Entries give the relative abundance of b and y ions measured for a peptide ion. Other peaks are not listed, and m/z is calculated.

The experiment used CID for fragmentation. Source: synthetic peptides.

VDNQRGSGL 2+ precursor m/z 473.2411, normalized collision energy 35
• [189.123,0.307] "y2"
• [215.103,0.386] "b2"
• [245.143,0.002] "y5++"
• [276.155,0.048] "y3"
• [307.156,0.004] "b5++"
• [309.172,0.004] "y6++"
• [329.146,0.071] "b3"
• [333.177,0.118] "y4"
• [335.667,0.023] "b6++"
• [366.193,0.635] "y7++"
• [379.183,0.112] "b7++"
• [407.694,0.239] "b8++"
• [423.707,0.241] "y8++"
• [457.204,0.145] "b4"
• [489.278,0.324] "y5"
• [613.305,0.301] "b5"
• [617.337,0.187] "y6"
• [670.327,0.095] "b6"
• [731.379,1.000] "y7"
• [757.359,0.447] "b7"
• [814.380,0.170] "b8"
• [846.406,0.314] "y8"

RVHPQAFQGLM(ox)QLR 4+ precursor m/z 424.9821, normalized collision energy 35
• [164.101,0.001] "b4+++"
• [175.119,0.016] "y1"
• [197.121,0.006] "b3++"
• [208.634,0.005] "y3++"
• [230.466,0.002] "b6+++"
• [256.177,0.003] "b2"
• [279.489,0.002] "b7+++"
• [282.152,0.077] "y4++"
• [288.203,0.023] "y2"
• [309.677,0.010] "b5++"
• [322.175,0.028] "b8+++"
• [338.694,0.057] "y5++"
• [341.182,0.064] "b9+++"
• [345.196,0.012] "b6++"
• [367.205,0.040] "y6++"
• [378.877,0.169] "b10+++"
• [393.236,0.046] "b3"
• [416.262,0.213] "y3"
• [418.730,0.031] "b7++"
• [431.234,0.001] "y7++"
• [470.575,0.014] "b12+++"
• [481.250,0.007] "y12+++"
• [482.759,0.088] "b8++"
• [490.288,0.001] "b4"
• [511.270,1.000] "b9++"
• [514.273,0.007] "y13+++"
• [540.287,0.012] "y9++"
• [563.297,0.470] "y4"
• [567.812,0.169] "b10++"
• [604.316,0.002] "y10++"
• [618.347,0.001] "b5"
• [641.330,0.010] "b11++"
• [652.843,0.001] "y11++"
• [676.381,0.007] "y5"
• [689.384,0.005] "b6"
• [705.359,0.010] "b12++"
• [721.372,0.006] "y12++"
• [733.403,0.010] "y6"
• [836.453,0.001] "b7"
• [861.461,0.001] "y7"
• [1021.533,0.001] "b9"

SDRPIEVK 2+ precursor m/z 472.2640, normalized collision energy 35
• [147.113,0.103] "y1"
• [203.066,0.008] "b2"
• [228.614,0.069] "b4++"
• [246.181,0.338] "y2"
• [285.156,0.004] "b5++"
• [293.184,0.001] "y5++"
• [349.677,0.048] "b6++"
• [359.167,0.111] "b3"
• [371.235,0.466] "y6++"
• [375.224,0.030] "y3"
• [399.211,0.026] "b7++"
• [428.748,0.013] "y7++"
• [456.220,0.012] "b4"
• [488.308,0.007] "y4"
• [569.304,0.103] "b5"
• [585.361,0.080] "y5"
• [698.347,1.000] "b6"
• [741.462,0.009] "y6"
• [797.415,0.538] "b7"
• [856.489,0.001] "y7"

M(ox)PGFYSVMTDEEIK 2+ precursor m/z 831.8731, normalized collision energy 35
• [245.095,0.079] "b2"
• [260.197,0.192] "y2"
• [302.117,0.245] "b3"
• [389.239,0.160] "y3"
• [433.202,0.298] "y7++"
• [449.185,0.152] "b4"
• [518.282,0.347] "y4"
• [526.252,0.038] "y9++"
• [612.249,0.196] "b5"
• [633.309,0.552] "y5"
• [681.318,0.227] "y11++"
• [699.281,0.186] "b6"
• [734.357,1.000] "y6"
• [758.355,0.377] "y13++"
• [798.349,0.364] "b7"
• [865.397,0.784] "y7"
• [929.390,0.293] "b8"
• [964.466,0.408] "y8"
• [1030.437,0.341] "b9"
• [1051.498,0.822] "y9"
• [1145.464,0.475] "b10"
• [1214.561,0.767] "y10"
• [1274.507,0.109] "b11"
• [1361.629,0.199] "y11"
• [1403.549,0.544] "b12"
• [1418.651,0.371] "y12"
• [1515.704,0.155] "y13"
• [1516.633,0.227] "b13"

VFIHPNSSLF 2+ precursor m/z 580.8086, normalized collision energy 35
• [166.086,0.082] "y1"
• [247.144,0.058] "b2"
• [279.170,0.100] "y2"
• [360.228,0.009] "b3"
• [366.202,0.013] "y3"
• [398.211,0.008] "b7++"
• [401.198,0.001] "y7++"
• [441.727,0.090] "b8++"
• [453.234,0.015] "y4"
• [457.740,0.004] "y8++"
• [497.287,0.182] "b4"
• [498.269,0.514] "b9++"
• [531.274,0.008] "y9++"
• [567.277,0.006] "y5"
• [594.340,0.003] "b5"
• [664.330,0.148] "y6"
• [708.383,0.023] "b6"
• [795.415,0.053] "b7"
• [801.389,0.063] "y7"
• [882.447,0.277] "b8"
• [914.473,0.145] "y8"
• [995.531,1.000] "b9"
• [1061.542,0.013] "y9"

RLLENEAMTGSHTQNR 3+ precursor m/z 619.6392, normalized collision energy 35
• [175.119,0.010] "y1"
• [209.114,0.014] "y3++"
• [270.192,0.042] "b2"
• [289.162,0.023] "y2"
• [328.167,0.052] "y5++"
• [378.206,0.017] "b6++"
• [383.277,0.033] "b3"
• [400.194,0.065] "y7++"
• [417.220,0.059] "y3"
• [450.718,0.090] "y8++"
• [479.245,0.038] "b8++"
• [512.319,0.097] "b4"
• [516.238,0.108] "y9++"
• [518.268,0.179] "y4"
• [529.769,0.088] "b9++"
• [551.757,0.138] "y10++"
• [558.279,0.078] "b10++"
• [601.795,1.000] "b11++"
• [626.362,0.029] "b5"
• [655.327,0.114] "y5"
• [670.325,0.090] "b12++"
• [673.299,0.018] "y12++"
• [720.849,0.132] "b13++"
• [742.359,0.337] "y6"
• [755.405,0.176] "b6"
• [784.878,0.057] "b14++"
• [794.363,0.026] "y14++"
• [799.381,0.243] "y7"
• [826.442,0.533] "b7"
• [841.899,0.046] "b15++"
• [850.905,0.042] "y15++"
• [900.428,0.173] "y8"
• [957.482,0.096] "b8"
• [1031.469,0.038] "y9"
• [1058.530,0.033] "b9"
• [1102.506,0.003] "y10"
• [1115.551,0.025] "b10"
• [1202.583,0.036] "b11"
• [1345.591,0.001] "y12"

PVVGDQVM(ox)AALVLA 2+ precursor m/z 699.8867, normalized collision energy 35
• [203.139,0.100] "y2"
• [296.197,0.037] "b3"
• [302.207,0.205] "y3"
• [353.218,0.040] "b4"
• [415.292,0.119] "y4"
• [468.245,0.111] "b5"
• [486.329,0.170] "y5"
• [557.366,0.219] "y6"
• [596.304,0.085] "b6"
• [704.401,0.027] "y7"
• [803.470,0.067] "y8"
• [842.408,0.144] "b8"
• [913.445,0.117] "b9"
• [931.528,0.123] "y9"
• [984.482,0.658] "b10"
• [1046.555,0.065] "y10"
• [1097.566,0.950] "b11"
• [1103.577,0.015] "y11"
• [1196.634,1.000] "b12"
• [1301.713,0.029] "y13"
• [1309.718,0.022] "b13"

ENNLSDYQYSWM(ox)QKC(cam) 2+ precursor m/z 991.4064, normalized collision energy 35
• [307.143,0.040] "y2"
• [358.136,0.047] "b3"
• [435.202,0.096] "y3"
• [471.220,0.100] "b4"
• [558.252,0.048] "b5"
• [582.237,0.389] "y4"
• [655.271,0.158] "y9++"
• [673.279,0.079] "b6"
• [756.300,0.071] "y11++"
• [768.317,0.395] "y5"
• [812.842,0.065] "y12++"
• [836.342,0.179] "b7"
• [855.349,1.000] "y6"
• [869.864,0.181] "y13++"
• [902.386,0.103] "b14++"
• [964.401,0.347] "b8"
• [1018.412,0.676] "y7"
• [1127.464,0.235] "b9"
• [1146.471,0.319] "y8"
• [1214.496,0.165] "b10"
• [1309.534,0.309] "y9"
• [1400.575,0.081] "b11"
• [1424.561,0.228] "y10"
• [1511.593,0.464] "y11"
• [1547.611,0.065] "b12"
• [1624.677,0.062] "y12"
• [1675.669,0.058] "b13"
• [1738.720,0.034] "y13"
• [1803.764,0.011] "b14"
• [1852.763,0.002] "y14"

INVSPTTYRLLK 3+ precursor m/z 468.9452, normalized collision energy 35
• [147.113,0.003] "y1"
• [187.144,0.001] "y3++"
• [228.134,0.307] "b2"
• [260.197,0.002] "y2"
• [327.203,0.076] "b3"
• [346.726,0.001] "y5++"
• [373.281,0.002] "y3"
• [397.250,0.128] "y6++"
• [414.235,0.012] "b4"
• [447.774,0.010] "y7++"
• [496.300,0.583] "y8++"
• [511.287,0.001] "b5"
• [516.777,0.001] "b9++"
• [529.382,0.001] "y4"
• [539.816,0.677] "y9++"
• [573.319,0.004] "b10++"
• [589.351,1.000] "y10++"
• [629.861,0.013] "b11++"
• [646.372,0.478] "y11++"
• [692.445,0.010] "y5"
• [991.594,0.001] "y8"
• [1032.547,0.002] "b9"
• [1078.625,0.001] "y9"
• [1145.631,0.001] "b10"

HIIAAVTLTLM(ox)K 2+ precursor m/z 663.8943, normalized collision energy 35
• [251.150,0.262] "b2"
• [294.148,0.021] "y2"
• [303.192,0.003] "b6++"
• [364.234,0.082] "b3"
• [407.232,0.044] "y3"
• [410.258,0.006] "b8++"
• [411.244,0.004] "y7++"
• [435.271,0.071] "b4"
• [460.782,0.008] "b9++"
• [482.281,0.012] "y9++"
• [506.309,0.077] "b5"
• [508.280,0.120] "y4"
• [517.324,0.016] "b10++"
• [590.842,0.019] "b11++"
• [595.365,0.009] "y11++"
• [605.377,0.123] "b6"
• [621.364,0.060] "y5"
• [706.425,0.038] "b7"
• [722.412,0.101] "y6"
• [819.509,0.073] "b8"
• [821.480,0.110] "y7"
• [892.517,0.144] "y8"
• [920.556,0.034] "b9"
• [963.554,0.283] "y9"
• [1033.641,0.015] "b10"
• [1076.638,1.000] "y10"
• [1180.676,0.027] "b11"
• [1189.722,0.065] "y11"

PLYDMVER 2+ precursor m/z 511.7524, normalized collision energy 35
• [175.119,0.024] "y1"
• [211.144,0.194] "b2"
• [304.162,0.030] "y2"
• [325.152,0.001] "y5++"
• [374.207,0.064] "b3"
• [403.230,0.056] "y3"
• [406.684,0.007] "y6++"
• [463.226,0.010] "y7++"
• [489.234,0.105] "b4"
• [534.270,0.134] "y4"
• [620.275,0.022] "b5"
• [649.297,0.233] "y5"
• [719.343,0.019] "b6"
• [812.361,1.000] "y6"
• [848.386,0.024] "b7"
• [925.445,0.123] "y7"

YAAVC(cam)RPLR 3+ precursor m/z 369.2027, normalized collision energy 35
• [175.119,0.018] "y1"
• [193.132,0.001] "y3++"
• [235.108,0.248] "b2"
• [271.182,0.007] "y4++"
• [288.203,0.003] "y2"
• [306.145,0.030] "b3"
• [351.197,0.073] "y5++"
• [361.176,0.006] "b6++"
• [385.256,0.008] "y3"
• [400.732,0.122] "y6++"
• [405.213,0.006] "b4"
• [436.250,1.000] "y7++"
• [471.769,0.473] "y8++"
• [541.357,0.002] "y4"
• [565.244,0.001] "b5"
• [701.388,0.001] "y5"